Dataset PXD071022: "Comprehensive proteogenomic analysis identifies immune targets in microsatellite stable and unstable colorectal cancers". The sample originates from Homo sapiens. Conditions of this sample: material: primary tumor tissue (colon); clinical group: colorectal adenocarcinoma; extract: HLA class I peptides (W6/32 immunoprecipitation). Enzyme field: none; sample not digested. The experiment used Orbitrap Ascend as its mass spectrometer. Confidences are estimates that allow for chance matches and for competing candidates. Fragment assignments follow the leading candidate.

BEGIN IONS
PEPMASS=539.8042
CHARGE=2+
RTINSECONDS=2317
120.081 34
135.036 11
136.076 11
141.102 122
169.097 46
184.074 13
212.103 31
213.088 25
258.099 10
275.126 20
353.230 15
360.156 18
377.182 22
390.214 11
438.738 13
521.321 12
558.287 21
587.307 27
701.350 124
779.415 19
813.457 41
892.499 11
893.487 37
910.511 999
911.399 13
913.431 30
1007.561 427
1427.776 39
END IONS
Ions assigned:
* 558.287 = y5
* 813.457 = y7 +VR
* 910.511 = y8 +P
* 1007.561 = y9 +P
* 169.097 = b2 +AP
* 521.321 = b5 +PVR
* 892.499 = y8-H2O
* 893.487 = y8-NH3
* 141.102 = a2
* 353.230 = int PVR
Plausible peptides: {"APPVRPQNSL": 0.90}
PTMs: none
Molecular formula: C47H79N15O14
Error: +0.7 ppm
Matched intensity: 79%
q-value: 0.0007
Organism: Homo sapiens
Observed mass: 1077.594 Da